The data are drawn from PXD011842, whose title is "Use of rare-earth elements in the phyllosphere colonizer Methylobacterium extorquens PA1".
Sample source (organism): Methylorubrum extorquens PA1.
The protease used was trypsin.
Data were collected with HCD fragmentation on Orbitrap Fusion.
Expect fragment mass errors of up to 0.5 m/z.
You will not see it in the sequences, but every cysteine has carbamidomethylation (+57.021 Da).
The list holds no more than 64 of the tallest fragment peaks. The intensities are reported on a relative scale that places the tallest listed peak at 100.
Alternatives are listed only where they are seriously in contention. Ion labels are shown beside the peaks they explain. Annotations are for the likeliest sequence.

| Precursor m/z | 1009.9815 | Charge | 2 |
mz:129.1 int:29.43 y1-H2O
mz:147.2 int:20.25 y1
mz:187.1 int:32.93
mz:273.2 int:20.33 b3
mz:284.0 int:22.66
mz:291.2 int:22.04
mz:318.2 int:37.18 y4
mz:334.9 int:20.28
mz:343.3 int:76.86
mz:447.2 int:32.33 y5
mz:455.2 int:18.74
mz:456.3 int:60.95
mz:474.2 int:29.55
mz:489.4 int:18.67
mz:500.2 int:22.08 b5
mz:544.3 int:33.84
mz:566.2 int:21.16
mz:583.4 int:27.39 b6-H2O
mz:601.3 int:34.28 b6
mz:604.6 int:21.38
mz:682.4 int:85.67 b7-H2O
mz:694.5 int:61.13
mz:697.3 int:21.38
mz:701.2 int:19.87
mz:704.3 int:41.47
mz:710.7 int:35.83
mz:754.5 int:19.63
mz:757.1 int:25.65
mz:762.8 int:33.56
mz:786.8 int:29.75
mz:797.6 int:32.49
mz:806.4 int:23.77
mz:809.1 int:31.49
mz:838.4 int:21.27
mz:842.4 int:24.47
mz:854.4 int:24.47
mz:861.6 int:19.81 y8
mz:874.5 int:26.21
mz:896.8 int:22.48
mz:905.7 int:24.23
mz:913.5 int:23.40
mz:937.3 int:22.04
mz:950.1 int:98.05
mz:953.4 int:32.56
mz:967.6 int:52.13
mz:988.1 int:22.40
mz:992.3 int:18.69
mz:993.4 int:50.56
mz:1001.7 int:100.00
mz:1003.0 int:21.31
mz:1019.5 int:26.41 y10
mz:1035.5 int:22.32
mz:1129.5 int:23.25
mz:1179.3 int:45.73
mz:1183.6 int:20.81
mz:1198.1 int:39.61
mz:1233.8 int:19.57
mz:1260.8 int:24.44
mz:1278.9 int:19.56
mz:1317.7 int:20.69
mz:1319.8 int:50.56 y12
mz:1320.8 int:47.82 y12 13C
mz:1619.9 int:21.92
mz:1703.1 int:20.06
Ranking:
  SGQQVTVHYTGWLDEGGGK (firm, 99%)
Calculated mass: 2017.9494 Da; Species: Methylorubrum extorquens; Precursor neutral mass: 2017.948 Da; Residues the ladder does not order: S1-Q3, Q4-V5, H8-Y9, T10-G11, W12-D14